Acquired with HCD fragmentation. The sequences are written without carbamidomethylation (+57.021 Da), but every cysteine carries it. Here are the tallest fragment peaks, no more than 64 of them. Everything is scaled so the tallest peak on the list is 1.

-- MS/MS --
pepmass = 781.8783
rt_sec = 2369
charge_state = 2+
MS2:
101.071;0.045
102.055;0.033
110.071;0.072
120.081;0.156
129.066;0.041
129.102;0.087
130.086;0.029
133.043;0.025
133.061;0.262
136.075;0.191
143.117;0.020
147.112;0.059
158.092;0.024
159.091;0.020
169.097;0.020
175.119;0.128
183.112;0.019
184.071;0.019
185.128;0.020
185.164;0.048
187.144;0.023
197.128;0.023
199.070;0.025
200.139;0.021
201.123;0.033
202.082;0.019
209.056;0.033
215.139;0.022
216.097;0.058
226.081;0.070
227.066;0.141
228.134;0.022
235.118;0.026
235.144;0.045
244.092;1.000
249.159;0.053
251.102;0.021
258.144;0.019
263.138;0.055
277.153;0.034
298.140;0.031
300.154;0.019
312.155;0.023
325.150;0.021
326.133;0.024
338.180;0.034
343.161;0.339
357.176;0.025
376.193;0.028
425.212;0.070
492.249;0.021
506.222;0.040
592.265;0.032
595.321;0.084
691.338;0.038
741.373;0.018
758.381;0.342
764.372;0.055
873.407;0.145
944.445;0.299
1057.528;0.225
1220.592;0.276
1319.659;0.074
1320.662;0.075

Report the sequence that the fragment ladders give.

The precursor sits at m/z 781.8783 with charge 2+, so the neutral mass is 1561.742 Da.

Reading from the C-terminal end, the y series starts at water plus a proton (19.018):
y1 175.119: +156.101 = R
y2 338.180: +163.061 = Y
y3 425.212: +87.032 = S
y5 595.321: +170.109 = possibly A + V, or G + L/I (order not shown)
y6 758.381: +163.060 = Y
y7 873.407: +115.026 = D
y8 944.445: +71.038 = A
y9 1057.528: +113.083 = L/I
y10 1220.592: +163.064 = Y
y11 1319.659: +99.067 = V
The whole peptide (MH+) lies 243.09 above the last y ion, matching possibly D + Q, or E + N, or G + W (order not shown)

From the N-terminus, the b series, with one proton (1.007) as its origin:
b2 244.092: +243.085 = possibly D + Q, or E + N, or G + W (order not shown)
b3 343.161: +99.069 = V
b4 506.222: +163.061 = Y

So far the sequence reads <gap 243.085>VYLADY<gap 170.109>SYR, with masses in place of the unread parts. Mass does not tell L from I, so L stands for either.

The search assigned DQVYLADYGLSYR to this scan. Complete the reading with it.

243.085 = DQ (calculated 243.086)
170.109 = GL (calculated 170.106)
Its calculated mass is 1561.741 Da, and the precursor gives 1561.742.

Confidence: confident
Ions assigned:
| m/z | ion |
|---|---|
| 101.071 | immonium Q |
| 136.075 | immonium Y |
| 158.092 | y1-NH3 |
| 175.119 | y1 |
| 183.112 | internal LS-H2O |
| 185.128 | internal LA |
| 200.139 | internal QV-CO |
| 201.123 | internal LS |
| 216.097 | a2 |
| 226.081 | b2-H2O |
| 227.066 | b2-NH3 |
| 228.134 | internal QV |
| 235.144 | internal VY-CO |
| 244.092 | b2 |
| 249.159 | internal YL-CO |
| 251.102 | internal SY |
| 258.144 | internal GLS |
| 263.138 | internal VY |
| 277.153 | internal YL |
| 300.154 | internal LAD |
| 325.150 | b3-H2O |
| 326.133 | b3-NH3 |
| 338.180 | y2 |
| 343.161 | b3 |
| 425.212 | y3 |
| 506.222 | b4 |
| 595.321 | y5 |
| 758.381 | y6 |
| 873.407 | y7 |
| 944.445 | y8 |
| 1057.528 | y9 |
| 1220.592 | y10 |
| 1319.659 | y11 |
| 1320.662 | y11 iso1 |